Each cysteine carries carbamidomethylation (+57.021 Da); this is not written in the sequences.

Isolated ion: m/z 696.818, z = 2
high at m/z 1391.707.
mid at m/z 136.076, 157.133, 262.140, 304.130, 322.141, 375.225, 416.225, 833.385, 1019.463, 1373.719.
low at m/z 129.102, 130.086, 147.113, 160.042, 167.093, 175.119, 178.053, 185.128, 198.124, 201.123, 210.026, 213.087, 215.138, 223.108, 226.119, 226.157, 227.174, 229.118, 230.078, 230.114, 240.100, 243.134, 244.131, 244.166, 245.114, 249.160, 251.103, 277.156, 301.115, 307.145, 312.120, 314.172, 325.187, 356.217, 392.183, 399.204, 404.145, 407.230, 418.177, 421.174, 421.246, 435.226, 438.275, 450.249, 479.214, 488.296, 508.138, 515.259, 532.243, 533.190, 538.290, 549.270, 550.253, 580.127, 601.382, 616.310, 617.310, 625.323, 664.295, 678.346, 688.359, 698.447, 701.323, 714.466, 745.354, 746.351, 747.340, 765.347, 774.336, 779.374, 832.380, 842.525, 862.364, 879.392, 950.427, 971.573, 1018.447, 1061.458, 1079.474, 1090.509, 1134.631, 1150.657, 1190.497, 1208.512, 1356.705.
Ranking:
1. ALEEANTDLECK (0.99)
PTMs: only the fixed ones; Molecular formula: C56H93N15O24S; Theoretical neutral mass: 1391.6239 Da; Explained intensity: 19%; Backbone bonds with an ion: 9 of 11; Protein's organism: Mus musculus; Order not fixed by the main ion series: A1-L2, L9-E10
Fragment ions:
ion	m/z
y1+	147.113
y2+	307.145
y4+	549.270
y5+	664.295
y6+	765.347
y7+	879.392
y8+	950.427
y9+	1079.474
y10+	1208.512
b2+	185.128
b3+	314.172
y1-H2O+	129.102
y1-NH3+	130.086
y3-H2O+	418.177
y4-NH3+	532.243
y6-H2O+	747.340
y7-NH3+	862.364
y9-H2O+	1061.458
y10-H2O+	1190.497
a2+	157.133

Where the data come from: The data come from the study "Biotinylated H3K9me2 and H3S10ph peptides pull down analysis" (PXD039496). The sample is from Mus musculus. Recorded for this sample: strain: EGFP-SSC cell line; material: spermatogonial stem cell lysate; treatment: H3K9me2 peptide bait; time: 48 h differentiation co-culture; extract: biotin-streptavidin peptide pull-down, on-bead digest. Protease: trypsin. The instrument was Orbitrap Fusion Lumos. Multiply charged fragments may be listed at their singly charged m/z, since the data were charge-deconvoluted.